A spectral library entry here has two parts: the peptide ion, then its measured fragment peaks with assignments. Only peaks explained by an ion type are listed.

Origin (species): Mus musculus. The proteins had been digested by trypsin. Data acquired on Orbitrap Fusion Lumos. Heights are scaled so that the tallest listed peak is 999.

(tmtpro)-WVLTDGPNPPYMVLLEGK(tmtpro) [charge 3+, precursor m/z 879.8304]
(451.319,999) y1
(1187.635,260) b8
(305.214,213) tag ion
(508.341,203) y2
(590.362,177) b2
(703.445,176) b3
(637.383,164) y3
(919.520,162) b5
(491.293,120) b1
(976.540,117) b6
(358.176,109) internal-PPY
(588.284,104) internal-PPYMV
(750.466,95) y4
(1159.642,95) a8
(677.393,91) y9++
(489.216,81) internal-PPYM
(804.492,74) b4
Probability: 90%